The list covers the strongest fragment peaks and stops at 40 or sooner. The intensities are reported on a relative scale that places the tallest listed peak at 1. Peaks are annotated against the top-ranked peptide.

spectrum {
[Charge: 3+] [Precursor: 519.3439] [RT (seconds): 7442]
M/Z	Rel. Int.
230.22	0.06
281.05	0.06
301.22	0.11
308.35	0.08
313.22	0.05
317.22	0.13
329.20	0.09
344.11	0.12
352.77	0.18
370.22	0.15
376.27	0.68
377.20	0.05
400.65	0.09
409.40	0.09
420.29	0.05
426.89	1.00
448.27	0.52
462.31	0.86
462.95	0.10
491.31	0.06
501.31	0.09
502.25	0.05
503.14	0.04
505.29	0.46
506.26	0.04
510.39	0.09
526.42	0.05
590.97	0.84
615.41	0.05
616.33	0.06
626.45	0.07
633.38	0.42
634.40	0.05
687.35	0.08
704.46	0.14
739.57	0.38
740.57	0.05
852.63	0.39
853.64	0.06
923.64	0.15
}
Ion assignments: 376.27: y1+ +K[+229.1629] | 505.29: y2+ +E | 633.38: y3+ +Q | 317.22: y3++ | 704.46: y4+ +A | 352.77: y4++ | 409.40: y5++ +I | 301.22: b1+ +[+229.1629]-A | 626.45: b4+ +LVL | 739.57: b5+ +L | 370.22: b5++ | 852.63: b6+ +I | 426.89: b6++ | 923.64: b7+ +A | 462.31: b7++ | 526.42: b8++ +Q | 590.97: b9++ +E | 615.41: y3-H2O+ | 616.33: y3-NH3+ | 687.35: y4-NH3+ | 377.20: y1+ 13C | 506.26: y2+ 13C | 634.40: y3+ 13C | 740.57: b5+ 13C | 853.64: b6+ 13C
Putative IDs:
  [+229.1629]-ALVLLIAQEK[+229.1629], high
Modifications: a TMT 6/10/11-plex tag on the N-terminus and a TMT 6/10/11-plex tag on K10
Chemical formula: C67[13C]8H132N14[15N]2O18
Error: -1.0 ppm
Bond coverage: 7 of 9
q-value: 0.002
Peptide ends: one end was not made by the enzyme
Order not fixed by the main ion series: L2-L4

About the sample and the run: Sample species: Homo sapiens. Sample conditions: fraction: 17. Digestion of the proteins employed trypsin. Instrument and fragmentation method: Orbitrap Fusion Lumos, CID. Fragments were measured at unit resolution, so match them within 0.5 m/z.